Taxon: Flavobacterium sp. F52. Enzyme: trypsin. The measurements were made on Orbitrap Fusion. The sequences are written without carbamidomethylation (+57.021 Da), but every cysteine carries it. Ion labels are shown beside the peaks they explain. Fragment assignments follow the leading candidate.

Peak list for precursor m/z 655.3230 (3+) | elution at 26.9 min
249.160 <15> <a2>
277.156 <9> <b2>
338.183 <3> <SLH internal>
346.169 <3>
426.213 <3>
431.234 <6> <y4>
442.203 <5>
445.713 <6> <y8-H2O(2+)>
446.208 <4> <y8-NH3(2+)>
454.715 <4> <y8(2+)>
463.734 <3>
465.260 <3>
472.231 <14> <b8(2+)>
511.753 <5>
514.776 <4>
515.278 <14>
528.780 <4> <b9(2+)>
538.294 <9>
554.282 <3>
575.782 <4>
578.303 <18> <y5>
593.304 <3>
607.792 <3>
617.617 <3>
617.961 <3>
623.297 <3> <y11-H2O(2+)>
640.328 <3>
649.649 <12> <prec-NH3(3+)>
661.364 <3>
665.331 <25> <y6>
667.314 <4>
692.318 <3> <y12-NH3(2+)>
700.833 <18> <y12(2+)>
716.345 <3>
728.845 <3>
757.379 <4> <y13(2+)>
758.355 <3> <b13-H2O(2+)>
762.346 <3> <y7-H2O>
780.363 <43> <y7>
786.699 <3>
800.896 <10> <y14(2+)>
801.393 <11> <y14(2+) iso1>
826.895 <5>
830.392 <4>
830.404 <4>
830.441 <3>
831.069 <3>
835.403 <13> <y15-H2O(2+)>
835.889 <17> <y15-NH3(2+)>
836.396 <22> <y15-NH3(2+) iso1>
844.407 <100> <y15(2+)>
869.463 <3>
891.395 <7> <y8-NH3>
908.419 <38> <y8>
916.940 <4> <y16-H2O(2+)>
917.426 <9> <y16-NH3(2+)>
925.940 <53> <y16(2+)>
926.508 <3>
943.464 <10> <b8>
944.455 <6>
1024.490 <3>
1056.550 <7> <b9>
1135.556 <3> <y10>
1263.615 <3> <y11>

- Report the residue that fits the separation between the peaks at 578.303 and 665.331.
  Subtraction gives 87.028, which matches the residue mass of serine (S) (87.032).

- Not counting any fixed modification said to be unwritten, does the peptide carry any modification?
  No, none.

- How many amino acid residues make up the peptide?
  Number of residues: 17.

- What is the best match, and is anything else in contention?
    IYSSLHQNIQDSFNAAR 99%

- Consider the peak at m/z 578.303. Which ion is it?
  The annotation at m/z 578.303 is y5, which stands for the last 5 residues (FNAAR), charge 1+.

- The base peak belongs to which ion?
  The peak at m/z 844.407 is assigned to y15(2+), which represents the last 15 residues (SSLHQNIQDSFNAAR), charge 2+.